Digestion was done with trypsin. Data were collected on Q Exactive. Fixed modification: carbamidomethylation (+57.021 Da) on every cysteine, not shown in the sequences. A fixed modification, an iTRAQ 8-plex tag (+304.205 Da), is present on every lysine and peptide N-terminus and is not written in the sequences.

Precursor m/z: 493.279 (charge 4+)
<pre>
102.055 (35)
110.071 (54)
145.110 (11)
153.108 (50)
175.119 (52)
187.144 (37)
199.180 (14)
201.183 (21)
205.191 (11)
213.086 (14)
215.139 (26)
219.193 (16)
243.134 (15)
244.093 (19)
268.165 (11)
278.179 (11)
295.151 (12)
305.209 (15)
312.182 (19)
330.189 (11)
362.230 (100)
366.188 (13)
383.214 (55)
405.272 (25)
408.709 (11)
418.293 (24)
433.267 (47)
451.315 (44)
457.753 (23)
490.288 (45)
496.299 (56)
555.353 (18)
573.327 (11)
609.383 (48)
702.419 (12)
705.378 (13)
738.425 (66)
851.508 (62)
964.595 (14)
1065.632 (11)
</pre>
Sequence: GAGTNEATIIEILAHR
Assignment confidence: 99%
Other possibilities: none found
Molecular formula: C78[13C]7H144N25[15N]O27; Monoisotopic mass: 1969.0899 Da; Intensity explained: 73%; Backbone bonds with an ion: 13 of 15; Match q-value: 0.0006; Species: Ctenopharyngodon idella; Observed mass: 1969.087 Da; Order not shown by the fragments: T4-N5, E6-A7
Marked peaks: imm E = 102.055 | imm H = 110.071 | y1 = 175.119 | int TI-CO = 187.144 | int TI = 215.139 | int IE = 243.134 | int NE = 244.093 | y2-NH3 = 295.151 | y2 = 312.182 | b1 = 362.230 | y3-NH3 = 366.188 | y3 = 383.214 | a2 = 405.272 | b2 = 433.267 | b3 = 490.288 | y4 = 496.299 | b4-H2O = 573.327 | y5 = 609.383 | b5 = 705.378 | y6 = 738.425 | y7 = 851.508 | y8 = 964.595 | y9 = 1065.632